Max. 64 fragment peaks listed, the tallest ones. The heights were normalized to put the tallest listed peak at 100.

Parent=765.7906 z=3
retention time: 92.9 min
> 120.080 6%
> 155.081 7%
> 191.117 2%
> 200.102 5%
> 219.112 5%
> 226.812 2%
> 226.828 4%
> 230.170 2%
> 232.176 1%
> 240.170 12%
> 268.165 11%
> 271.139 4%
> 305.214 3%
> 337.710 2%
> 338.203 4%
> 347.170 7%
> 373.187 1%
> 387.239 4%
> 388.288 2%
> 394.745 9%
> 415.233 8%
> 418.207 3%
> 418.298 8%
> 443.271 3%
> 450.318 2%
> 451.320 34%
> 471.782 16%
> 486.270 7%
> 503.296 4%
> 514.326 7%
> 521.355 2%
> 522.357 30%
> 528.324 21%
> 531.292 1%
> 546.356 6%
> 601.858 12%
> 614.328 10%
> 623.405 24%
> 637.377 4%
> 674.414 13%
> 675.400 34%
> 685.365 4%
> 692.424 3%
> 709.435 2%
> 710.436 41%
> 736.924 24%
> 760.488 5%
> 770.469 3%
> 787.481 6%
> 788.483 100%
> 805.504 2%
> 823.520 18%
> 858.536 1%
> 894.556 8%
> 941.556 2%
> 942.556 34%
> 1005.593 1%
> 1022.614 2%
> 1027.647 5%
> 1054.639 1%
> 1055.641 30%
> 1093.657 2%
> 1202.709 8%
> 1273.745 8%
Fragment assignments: {"b4": 788.483, "y4": 710.436, "y1": 451.320, "b6": 942.556, "b3": 675.400, "y2": 522.357, "b7": 1055.641, "y3": 623.405, "y5": 823.520, "internal-LPG": 268.165, "internal-PGIFAQ": 614.328, "b9": 1273.745, "internal-PGIF": 415.233, "y6": 894.556, "b1": 418.298, "b8": 1202.709, "internal-FAQ": 347.170, "internal-PGIFA": 486.270, "internal-PG": 155.081, "imm F": 120.080, "b2": 546.356, "internal-AQ": 200.102, "internal-FA": 219.112, "a7": 1027.647, "a4": 760.488, "internal-AQA": 271.139, "y7-NH3(2+)": 503.296, "y4-H2O": 692.424, "internal-FAQA": 418.207, "cleaved tag": 305.214, "b4-H2O": 770.469, "y7": 1022.614, "internal-FA-CO": 191.117, "y5-H2O": 805.504, "y8": 1093.657, "y7-NH3": 1005.593}
Candidate peptides:
* [TMTpro]-IQELPGIFAQALSTAK[TMTpro]	firm
Modifications: a TMTpro tag on the N-terminus and a TMTpro tag on K16
Intensity explained: 75%
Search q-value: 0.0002
Observed mass: 2294.350 Da

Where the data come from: Peptides were produced with trypsin as the protease. Acquisition was done on Orbitrap Fusion Lumos.